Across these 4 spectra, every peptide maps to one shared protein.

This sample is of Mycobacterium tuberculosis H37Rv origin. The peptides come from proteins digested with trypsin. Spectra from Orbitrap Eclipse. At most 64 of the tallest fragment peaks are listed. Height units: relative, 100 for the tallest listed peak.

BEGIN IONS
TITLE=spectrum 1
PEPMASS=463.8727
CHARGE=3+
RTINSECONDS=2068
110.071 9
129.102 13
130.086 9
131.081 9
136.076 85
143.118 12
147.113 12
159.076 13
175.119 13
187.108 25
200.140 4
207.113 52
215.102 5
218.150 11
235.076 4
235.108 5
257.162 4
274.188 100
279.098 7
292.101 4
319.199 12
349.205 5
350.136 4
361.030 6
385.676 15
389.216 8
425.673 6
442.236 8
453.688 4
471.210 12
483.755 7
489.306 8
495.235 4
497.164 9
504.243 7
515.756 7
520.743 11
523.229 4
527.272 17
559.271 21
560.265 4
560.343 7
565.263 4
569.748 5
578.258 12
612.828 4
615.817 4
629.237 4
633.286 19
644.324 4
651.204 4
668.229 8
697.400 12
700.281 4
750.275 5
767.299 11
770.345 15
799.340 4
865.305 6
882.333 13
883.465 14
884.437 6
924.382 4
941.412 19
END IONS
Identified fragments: 175.119 [y1 +R]; 274.188 [y2 +V]; 389.216 [y3 +D]; 504.243 [y4 +D]; 633.286 [y5 +E]; 770.345 [y6 +H]; 385.676 [y6^2+]; 941.412 [y8 +GN]; 471.210 [y8^2+]; 520.743 [y9^2+ +V]; 578.258 [y10^2+ +D]; 235.108 [b2 +AY]; 350.136 [b3 +D]; 257.162 [y2-NH3]; 924.382 [y8-NH3]; 569.748 [y10-NH3^2+]; 207.113 [a2]; 187.108 [int DV-CO]; 215.102 [int DV]; 279.098 [int YD]; 497.164 [int HEDD]; 110.071 [H immonium]; 136.076 [Y immonium]
Peptide call: AYDVGNHEDDVR
How sure: secure
Other candidates: nothing close
Probable second peptide in the scan: TGLSM(ox)GEHAAVTAK, 3+, precursor 463.57. Ions: 147.113 [y1]; 159.076 [b2]; 218.150 [y2]; 319.199 [y3]; 489.306 [y5]; 560.343 [y6]; 697.400 [y7]; 883.465 [y9]

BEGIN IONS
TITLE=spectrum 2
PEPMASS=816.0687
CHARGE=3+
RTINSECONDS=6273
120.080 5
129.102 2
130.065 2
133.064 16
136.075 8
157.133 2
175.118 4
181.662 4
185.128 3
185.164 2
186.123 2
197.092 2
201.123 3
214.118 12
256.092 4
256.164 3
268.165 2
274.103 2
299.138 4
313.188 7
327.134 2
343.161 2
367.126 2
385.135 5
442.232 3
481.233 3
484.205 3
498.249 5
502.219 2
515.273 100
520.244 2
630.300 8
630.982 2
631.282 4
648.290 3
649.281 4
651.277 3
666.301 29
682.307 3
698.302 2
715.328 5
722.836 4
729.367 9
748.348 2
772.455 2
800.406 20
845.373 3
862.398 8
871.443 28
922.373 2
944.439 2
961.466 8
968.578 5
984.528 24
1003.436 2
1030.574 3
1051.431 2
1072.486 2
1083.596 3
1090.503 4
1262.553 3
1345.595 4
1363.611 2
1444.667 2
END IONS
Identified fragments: 175.118 [y1 +R]; 515.273 [y4 +PGW]; 630.300 [y5 +D]; 729.367 [y6 +V]; 800.406 [y7 +A]; 871.443 [y8 +A]; 984.528 [y9 +I]; 1083.596 [y10 +V]; 214.118 [b2 +VN]; 313.188 [b3 +V]; 442.232 [b4 +E]; 715.328 [b7 +SGE]; 862.398 [b8 +F]; 961.466 [b9 +V]; 1090.503 [b10 +E]; 1262.553 [b12 +GD]; 1363.611 [b13 +T]; 498.249 [y4-NH3]; 197.092 [b2-NH3]; 698.302 [b7-NH3]; 845.373 [b8-NH3]; 944.439 [b9-NH3]; 1072.486 [b10-H2O]; 1345.595 [b13-H2O]; 1444.667 [b14-H2O]; 186.123 [a2]; 157.133 [int IA-CO]; 185.128 [int IA]; 201.123 [int TV]; 256.092 [int ESG-H2O]; 256.164 [int IAA]; 274.103 [int ESG]; 343.161 [int NVE]; 120.080 [F immonium]
Peptide call: VNVESGEFVEGDTVIAAVDPGWR
How sure: secure
Other candidates: nothing close

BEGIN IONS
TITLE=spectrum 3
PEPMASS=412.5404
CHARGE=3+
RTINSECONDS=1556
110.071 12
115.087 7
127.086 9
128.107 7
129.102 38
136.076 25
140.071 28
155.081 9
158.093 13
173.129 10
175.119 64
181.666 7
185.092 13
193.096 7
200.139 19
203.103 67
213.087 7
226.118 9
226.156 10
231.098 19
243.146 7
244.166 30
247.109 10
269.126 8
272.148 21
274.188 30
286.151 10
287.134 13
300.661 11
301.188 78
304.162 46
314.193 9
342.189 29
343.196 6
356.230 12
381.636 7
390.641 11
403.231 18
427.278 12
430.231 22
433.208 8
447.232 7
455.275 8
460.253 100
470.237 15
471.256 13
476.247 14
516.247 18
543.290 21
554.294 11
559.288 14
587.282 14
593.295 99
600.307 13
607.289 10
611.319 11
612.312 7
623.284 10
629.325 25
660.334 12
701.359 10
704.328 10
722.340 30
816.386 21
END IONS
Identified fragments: 175.119 [y1 +R]; 304.162 [y2 +E]; 403.231 [y3 +V]; 460.253 [y4 +G]; 607.289 [y5 +M(ox)]; 243.146 [b2 +KN]; 356.230 [b3 +I]; 471.256 [b4 +D]; 629.325 [b6 +TG]; 158.093 [y1-NH3]; 286.151 [y2-H2O]; 287.134 [y2-NH3]; 543.290 [y5-CH4SO]; 600.307 [y6-CH4SO]; 701.359 [y7-CH4SO]; 816.386 [y8-CH4SO]; 226.118 [b2-NH3]; 554.294 [b5-H2O]; 611.319 [b6-H2O]
Peptide call: KNIDTGM(ox)GVER
How sure: secure
Other candidates: nothing close
Probable second peptide in the scan: TEYEGPK, 2+, precursor 412.20. Ions: 231.098 [b2]; 244.166 [y2]; 301.188 [y3]; 430.231 [y4]; 593.295 [y5]; 722.340 [y6]

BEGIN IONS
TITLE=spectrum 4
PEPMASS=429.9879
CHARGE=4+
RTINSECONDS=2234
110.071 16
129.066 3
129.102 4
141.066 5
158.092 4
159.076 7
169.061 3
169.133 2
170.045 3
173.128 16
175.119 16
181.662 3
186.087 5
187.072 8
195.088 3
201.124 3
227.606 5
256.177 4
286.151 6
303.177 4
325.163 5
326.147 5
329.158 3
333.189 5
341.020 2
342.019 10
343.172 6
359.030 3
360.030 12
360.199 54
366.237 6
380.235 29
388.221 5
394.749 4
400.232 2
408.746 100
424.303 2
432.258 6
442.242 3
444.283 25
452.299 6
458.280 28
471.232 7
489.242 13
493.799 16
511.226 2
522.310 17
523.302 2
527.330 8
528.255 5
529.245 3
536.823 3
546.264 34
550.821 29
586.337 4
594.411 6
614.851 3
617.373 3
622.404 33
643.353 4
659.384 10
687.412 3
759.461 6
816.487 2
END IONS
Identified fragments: 175.119 [y1 +R]; 303.177 [y2 +Q]; 360.199 [y3 +G]; 489.242 [y4 +E]; 546.264 [y5 +G]; 256.177 [b2 +RV]; 452.299 [b4 +PV]; 622.404 [b6 +VA]; 759.461 [b7 +H]; 380.235 [b7^2+]; 816.487 [b8 +G]; 408.746 [b8^2+]; 458.280 [b9^2+ +V]; 493.799 [b10^2+ +A]; 522.310 [b11^2+ +G]; 550.821 [b12^2+ +G]; 586.337 [b13^2+ +A]; 614.851 [b14^2+ +G]; 158.092 [y1-NH3]; 286.151 [y2-NH3]; 343.172 [y3-NH3]; 471.232 [y4-H2O]; 528.255 [y5-H2O]; 400.232 [b8-NH3^2+]; 424.303 [a4]; 594.411 [a6]; 129.066 [int AG]; 159.076 [int GE-CO]; 169.061 [int GE-H2O]; 186.087 [int GQ]; 187.072 [int GE]; 195.088 [int HG]; 110.071 [H immonium]
Peptide call: RVPVVAHGVAGGAGEGQR
How sure: secure
Other candidates: nothing close

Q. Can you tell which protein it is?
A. Alanine--tRNA ligase (alaS, P9WFW7).

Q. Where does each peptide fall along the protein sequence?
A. KNIDTGMGVER (226-236), AYDVGNHEDDVR (267-278), RVPVVAHGVAGGAGEGQR (486-503), VNVESGEFVEGDTVIAAVDPGWR (555-577).

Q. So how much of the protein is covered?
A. That is 64 of 904 residues, so 7%.